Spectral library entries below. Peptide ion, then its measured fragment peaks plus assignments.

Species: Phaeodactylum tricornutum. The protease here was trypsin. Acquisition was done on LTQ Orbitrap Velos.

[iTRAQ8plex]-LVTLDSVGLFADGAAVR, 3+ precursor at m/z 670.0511
143.118	9	int(GL-CO)
171.113	6	int(GL)
175.119	26	y1
191.118	9	int(FA-CO)
219.113	6	int(FA)
219.193	5	?
229.119	7	int(LD)
298.139	6	?
300.705	9	?
305.209	8	?
309.709	6	?
330.166	11	int(TLD)
345.224	7	y3
357.245	11	?
366.251	6	?
416.264	6	y4
418.294	41	b1
423.762	6	?
451.315	6	?
458.278	7	?
467.279	15	?
473.283	78	y5
507.808	8	?
517.362	53	b2
588.310	52	y6
600.400	19	b3-H2O
618.409	41	b3
659.347	96	y7
731.494	19	b4
806.415	100	y8
846.522	44	b5
915.543	48	b6-H2O
919.501	20	y9
933.553	52	b6
976.521	90	y10
1014.617	8	b7-H2O
1032.618	7	b7
1089.642	74	b8
1162.609	7	y12
1202.732	11	b9
Match probability: 99%

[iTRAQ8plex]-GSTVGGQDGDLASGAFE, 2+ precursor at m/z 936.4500
145.061	11	int(SG)
148.060	20	y1
161.111	7	?
175.119	5	?
186.087	5	int(GQ)
191.118	14	int(AF-CO)
198.087	14	int(ASG-H2O)
201.184	10	?
216.098	28	int(ASG)
219.113	6	int(AF)
219.195	6	?
243.109	8	int(GGQ)
287.136	6	int(ASGA)
288.083	9	int(DGD)
295.129	57	y2
305.209	8	cleaved tag
335.170	6	?
341.110	7	?
358.135	9	int(GGQD)
362.231	18	b1
449.263	18	b2
506.282	8	?
512.171	6	?
513.157	7	?
522.311	8	a3
530.185	15	?
532.301	15	b3-H2O
550.310	43	b3
580.776	6	?
621.384	14	a4
631.367	15	b4-H2O
649.379	67	b4
706.400	29	b5
763.422	20	b6
891.479	22	b7
1006.508	18	b8
1160.540	9	b10-H2O
1177.578	6	?
1178.557	100	b10
1291.636	8	b11
Match probability: 99%